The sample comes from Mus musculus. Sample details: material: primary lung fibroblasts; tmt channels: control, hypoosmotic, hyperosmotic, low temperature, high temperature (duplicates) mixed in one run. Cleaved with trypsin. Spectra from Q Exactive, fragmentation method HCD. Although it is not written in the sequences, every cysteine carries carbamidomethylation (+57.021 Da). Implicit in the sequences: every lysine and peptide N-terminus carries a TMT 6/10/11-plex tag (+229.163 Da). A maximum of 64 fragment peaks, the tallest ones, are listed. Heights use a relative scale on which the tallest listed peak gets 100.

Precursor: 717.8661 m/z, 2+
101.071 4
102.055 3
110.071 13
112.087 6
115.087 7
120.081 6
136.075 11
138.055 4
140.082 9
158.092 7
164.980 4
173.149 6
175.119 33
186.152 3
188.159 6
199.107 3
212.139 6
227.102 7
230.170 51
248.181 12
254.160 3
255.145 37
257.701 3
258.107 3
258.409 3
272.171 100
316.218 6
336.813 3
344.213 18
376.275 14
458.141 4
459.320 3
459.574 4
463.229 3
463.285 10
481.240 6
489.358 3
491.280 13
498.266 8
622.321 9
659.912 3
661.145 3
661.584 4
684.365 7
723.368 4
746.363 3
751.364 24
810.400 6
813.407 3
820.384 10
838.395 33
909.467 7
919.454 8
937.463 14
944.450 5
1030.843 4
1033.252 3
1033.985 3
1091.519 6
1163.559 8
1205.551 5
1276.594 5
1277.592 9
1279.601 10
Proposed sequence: NFMESVPEPR
Posterior probability: 0.99
Modifications: only the fixed ones
Formula: C60[13C]4H100N15[15N]O19S
Intensity explained: 72%
Bond coverage: 8 of 9
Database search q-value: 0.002
Protein: Protein 4.1 (Epb41, P48193)
Location: 685-694
Organism: Mus musculus
Observed mass: 1433.718 Da
Residues the ladder does not order: P7-E8
Marked peaks:
immonium E 102.06
immonium R-NH3 112.09
immonium F 120.08
y_1-NH3 158.09
y_1 175.12
int PE-CO 199.11
int PE 227.10
intact tag 230.17
y_2-H2O 254.16
y_2-NH3 255.15
y_2 272.17
a_1 316.22
b_1 344.21
a_2 463.29
y_4-NH3 481.24
b_2 491.28
y_4 498.27
b_3 622.32
y_6 684.37
a_4 723.37
b_4 751.36
a_5 810.40
y_7 813.41
b_5-H2O 820.38
b_5 838.40
a_6 909.47
b_6-H2O 919.45
b_6 937.46
y_8 944.45
y_9 1091.52
b_8 1163.56